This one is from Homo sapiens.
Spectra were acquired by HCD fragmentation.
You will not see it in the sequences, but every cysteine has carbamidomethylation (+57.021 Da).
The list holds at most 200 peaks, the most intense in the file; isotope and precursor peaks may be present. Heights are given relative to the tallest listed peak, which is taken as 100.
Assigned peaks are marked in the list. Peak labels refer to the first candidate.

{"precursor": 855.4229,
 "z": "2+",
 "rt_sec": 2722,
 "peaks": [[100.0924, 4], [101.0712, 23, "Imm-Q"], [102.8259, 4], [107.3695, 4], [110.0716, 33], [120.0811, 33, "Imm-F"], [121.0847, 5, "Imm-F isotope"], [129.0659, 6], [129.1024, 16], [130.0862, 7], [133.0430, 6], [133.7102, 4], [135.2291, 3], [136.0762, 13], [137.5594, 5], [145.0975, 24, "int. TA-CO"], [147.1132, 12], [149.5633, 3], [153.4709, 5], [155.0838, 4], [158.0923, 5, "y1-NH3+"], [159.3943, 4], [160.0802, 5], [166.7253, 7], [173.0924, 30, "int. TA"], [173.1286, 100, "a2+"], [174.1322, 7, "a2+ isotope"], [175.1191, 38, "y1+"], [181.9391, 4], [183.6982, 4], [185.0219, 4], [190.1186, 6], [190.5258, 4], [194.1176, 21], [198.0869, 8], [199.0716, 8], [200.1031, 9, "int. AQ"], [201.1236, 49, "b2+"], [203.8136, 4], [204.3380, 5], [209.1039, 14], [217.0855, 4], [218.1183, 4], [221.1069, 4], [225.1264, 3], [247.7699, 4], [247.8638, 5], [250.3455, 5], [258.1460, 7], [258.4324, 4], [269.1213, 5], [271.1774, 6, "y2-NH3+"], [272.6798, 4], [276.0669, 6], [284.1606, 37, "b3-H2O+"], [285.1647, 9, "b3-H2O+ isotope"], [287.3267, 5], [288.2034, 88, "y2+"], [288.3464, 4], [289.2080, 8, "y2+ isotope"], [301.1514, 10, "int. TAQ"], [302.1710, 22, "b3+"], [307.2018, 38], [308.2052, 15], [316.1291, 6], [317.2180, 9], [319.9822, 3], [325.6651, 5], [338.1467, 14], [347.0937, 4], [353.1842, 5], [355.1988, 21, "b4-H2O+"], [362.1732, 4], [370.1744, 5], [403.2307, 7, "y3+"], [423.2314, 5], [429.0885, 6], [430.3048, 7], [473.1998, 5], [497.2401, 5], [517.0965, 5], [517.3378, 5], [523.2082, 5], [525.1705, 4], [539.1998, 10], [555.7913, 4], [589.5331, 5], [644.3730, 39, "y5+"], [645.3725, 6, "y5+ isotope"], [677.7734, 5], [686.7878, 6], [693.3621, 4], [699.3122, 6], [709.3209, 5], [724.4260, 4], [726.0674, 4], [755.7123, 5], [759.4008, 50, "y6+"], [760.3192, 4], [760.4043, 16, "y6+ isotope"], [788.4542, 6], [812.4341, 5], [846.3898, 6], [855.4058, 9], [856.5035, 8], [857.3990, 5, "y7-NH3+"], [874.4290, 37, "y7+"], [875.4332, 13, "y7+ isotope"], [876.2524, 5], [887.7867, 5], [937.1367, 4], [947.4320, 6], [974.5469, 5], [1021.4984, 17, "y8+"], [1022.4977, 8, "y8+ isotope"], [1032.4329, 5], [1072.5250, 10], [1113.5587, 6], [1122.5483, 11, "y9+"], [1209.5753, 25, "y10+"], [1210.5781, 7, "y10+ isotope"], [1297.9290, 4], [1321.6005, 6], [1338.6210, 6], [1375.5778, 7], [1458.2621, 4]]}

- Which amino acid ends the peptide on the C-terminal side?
  R (arginine).

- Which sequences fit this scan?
  SITAQSTFN(deam)DLQDLR (near certain)

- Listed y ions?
  y1, y2, y3, y5, y6, y7, y8, y9 and y10.

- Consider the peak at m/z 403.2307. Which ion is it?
  m/z 403.2307 is y3+: the last 3 residues (DLR), charge 1+.

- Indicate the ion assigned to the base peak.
  The peak at m/z 173.1286 is assigned to a2+, which represents the first 2 residues (SI), charge 1+, minus CO.

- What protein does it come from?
  Ras-related protein Rap-1A (RAP1A, P62834), residues 83 to 97; number of other genes with the same peptide: 2.